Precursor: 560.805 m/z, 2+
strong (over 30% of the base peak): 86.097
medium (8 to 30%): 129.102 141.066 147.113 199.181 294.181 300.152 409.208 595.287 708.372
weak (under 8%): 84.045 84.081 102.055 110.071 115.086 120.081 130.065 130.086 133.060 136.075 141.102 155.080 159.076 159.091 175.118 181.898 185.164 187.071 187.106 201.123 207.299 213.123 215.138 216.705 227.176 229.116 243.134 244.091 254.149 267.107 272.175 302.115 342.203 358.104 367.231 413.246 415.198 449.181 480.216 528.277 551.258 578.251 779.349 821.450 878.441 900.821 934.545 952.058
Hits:
  ADIILWDFK 0.99
Modified residues: none | Theoretical neutral mass: 1119.5964 Da | Intensity explained: 79% | Bond coverage: 7 of 8 | Protein: Cilia- and flagella-associated protein 52 (Cfap52, Q5F201)
Peak identities: {"immonium K-NH3": 84.081, "immonium L/I": 86.097, "immonium F": 120.081, "y1-H2O": 129.102, "y1-NH3": 130.086, "y1": 147.113, "a2": 159.076, "immonium W": 159.091, "b2": 187.071, "int(II-CO)": 199.181, "int(DI-CO)": 201.123, "int(II)": 227.176, "int(DI)": 229.116, "y2": 294.181, "b3": 300.152, "int(WD)": 302.115, "int(DII)": 342.203, "y3": 409.208, "int(LWD)": 415.198, "int(WDF)": 449.181, "int(ILWD)": 528.277, "y4": 595.287, "y5": 708.372, "y6": 821.450, "y7": 934.545}

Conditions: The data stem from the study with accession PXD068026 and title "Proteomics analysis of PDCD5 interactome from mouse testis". The origin of the sample is Mus musculus. The sample was digested using trypsin. The data come from Q Exactive Plus. The peak lists were processed by MaxQuant, which moves fragments of known charge to their 1+ m/z.